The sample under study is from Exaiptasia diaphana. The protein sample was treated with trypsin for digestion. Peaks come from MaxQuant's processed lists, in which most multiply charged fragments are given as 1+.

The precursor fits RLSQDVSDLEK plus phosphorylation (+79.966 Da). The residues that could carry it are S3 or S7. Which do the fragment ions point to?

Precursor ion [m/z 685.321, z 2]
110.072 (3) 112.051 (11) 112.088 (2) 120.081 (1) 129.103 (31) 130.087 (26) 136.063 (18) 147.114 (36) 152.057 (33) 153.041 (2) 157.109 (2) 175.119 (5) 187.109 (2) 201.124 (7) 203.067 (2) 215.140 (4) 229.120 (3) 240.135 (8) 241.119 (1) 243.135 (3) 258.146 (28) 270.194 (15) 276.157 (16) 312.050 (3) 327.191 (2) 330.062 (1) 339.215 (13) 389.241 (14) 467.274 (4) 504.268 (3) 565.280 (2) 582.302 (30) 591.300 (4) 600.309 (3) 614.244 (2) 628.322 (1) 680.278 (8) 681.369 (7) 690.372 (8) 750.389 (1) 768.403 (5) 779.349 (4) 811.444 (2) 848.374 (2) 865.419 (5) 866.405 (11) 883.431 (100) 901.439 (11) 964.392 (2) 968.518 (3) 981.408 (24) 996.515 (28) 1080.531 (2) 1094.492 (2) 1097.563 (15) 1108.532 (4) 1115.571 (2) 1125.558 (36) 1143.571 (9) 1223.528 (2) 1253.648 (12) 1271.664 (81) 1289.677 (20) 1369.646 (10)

The modification is on S3: RLS[Phospho]QDVSDLEK. For y5 at 591.300, b5 at 680.278 and y6 at 690.372, S3 gives a match and placement on S7 gives none.

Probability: 0.99
Matched peaks: y1 (147.114), y2 (276.157), y3 (389.241), y4 (504.268), y5 (591.300), y6 (690.372), b2 (270.194), b5 (680.278), b6 (779.349), b8 (981.408), b9 (1094.492), b10 (1223.528), y1-H2O (129.103), y1-NH3 (130.087), y2-H2O (258.146), y10-H3PO4 (1115.571), b3-H3PO4 (339.215), b4-H3PO4 (467.274), b5-H3PO4 (582.302), b6-H3PO4 (681.369), b7-H3PO4 (768.403), b7-H2O (848.374), b8-H3PO4 (883.431), b9-H3PO4 (996.515), b10-H3PO4 (1125.558), precursor (1369.646), int. VS (187.109), int. DL-CO (201.124), int. SD (203.067), int. LE-CO (215.140), int. DL (229.120), int. LE (243.135), immonium R-NH3 (112.088)